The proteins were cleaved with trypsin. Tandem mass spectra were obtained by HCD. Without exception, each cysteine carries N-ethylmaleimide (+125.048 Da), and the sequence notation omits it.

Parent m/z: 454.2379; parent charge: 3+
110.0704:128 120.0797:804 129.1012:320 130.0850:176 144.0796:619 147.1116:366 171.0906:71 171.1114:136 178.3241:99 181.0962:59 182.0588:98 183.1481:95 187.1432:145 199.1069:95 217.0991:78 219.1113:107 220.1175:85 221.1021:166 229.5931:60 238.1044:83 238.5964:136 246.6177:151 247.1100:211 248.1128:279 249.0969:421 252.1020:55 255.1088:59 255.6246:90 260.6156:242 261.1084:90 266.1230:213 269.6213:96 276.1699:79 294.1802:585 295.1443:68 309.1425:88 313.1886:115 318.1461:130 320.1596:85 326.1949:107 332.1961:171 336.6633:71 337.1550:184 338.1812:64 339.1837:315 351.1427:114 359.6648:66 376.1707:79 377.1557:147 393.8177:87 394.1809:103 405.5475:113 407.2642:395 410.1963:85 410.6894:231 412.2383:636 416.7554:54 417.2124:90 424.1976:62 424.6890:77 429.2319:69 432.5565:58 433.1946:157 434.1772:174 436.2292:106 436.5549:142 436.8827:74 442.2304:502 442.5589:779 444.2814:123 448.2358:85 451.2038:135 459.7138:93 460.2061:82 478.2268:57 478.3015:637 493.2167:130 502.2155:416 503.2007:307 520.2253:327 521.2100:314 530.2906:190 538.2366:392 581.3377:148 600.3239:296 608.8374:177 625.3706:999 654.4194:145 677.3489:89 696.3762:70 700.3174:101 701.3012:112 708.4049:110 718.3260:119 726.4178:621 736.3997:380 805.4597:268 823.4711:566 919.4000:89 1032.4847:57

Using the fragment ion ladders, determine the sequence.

The precursor has m/z 454.2379 and charge 3+, which gives a neutral mass of 1359.692 Da.

Beginning at water plus a proton (19.018), read the y ions from the C-terminus:
y1 147.1116: +128.0938 = K
y2 294.1802: +147.0686 = F
y3 407.2642: +113.0840 = L/I
y4 478.3015: +71.0373 = A
y5 625.3706: +147.0691 = F
y6 726.4178: +101.0472 = T
y7 823.4711: +97.0533 = P
From the final y ion to the full peptide (MH+): 537.23 = residues left unassigned

b ladder as read from the N-terminus, with a proton (1.007) as the base:
b2 266.1230: +265.1157 = a gap that fits H + Q (order open)
b3 394.1809: +128.0579 = Q
b4 451.2038: +57.0229 = G
b5 538.2366: +87.0328 = S

These singly charged ions give only part of the sequence: [gap 265.1157]QGSPTFALFK. Mass does not tell L from I, so L stands for either.

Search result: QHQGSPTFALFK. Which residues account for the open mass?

QH weighs 265.117, for the gap of 265.1157.
The whole peptide comes to 1359.694 Da, against 1359.692 measured.

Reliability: 99%
Fragment ions: imm(H) at 110.07, imm(F) at 120.08, y1-H2O at 129.10, y1-NH3 at 130.09, y1 at 147.11, internal PT-CO at 171.11, internal PT-H2O at 181.10, internal PT at 199.11, b4-H2O^2+ at 217.10, internal FA at 219.11, b2-H2O at 248.11, b2-NH3 at 249.10, b5-H2O^2+ at 260.62, b5-NH3^2+ at 261.11, b2 at 266.12, b5^2+ at 269.62, y2-H2O at 276.17, y2 at 294.18, b6-H2O^2+ at 309.14, y5^2+ at 313.19, b6^2+ at 318.15, internal TFA at 320.16, internal FAL at 332.20, b7-H2O^2+ at 359.66, b3-H2O at 376.17, b3-NH3 at 377.16, b3 at 394.18, y3 at 407.26, y7^2+ at 412.24, internal PTFA at 417.21, b4-H2O at 433.19, b4-NH3 at 434.18, prec-H2O^3+ at 448.24, b4 at 451.20, y4 at 478.30, b5-H2O at 520.23, b5-NH3 at 521.21, b5 at 538.24, y5 at 625.37, y6-H2O at 708.40, b7-H2O at 718.33, y6 at 726.42, y7-H2O at 805.46, y7 at 823.47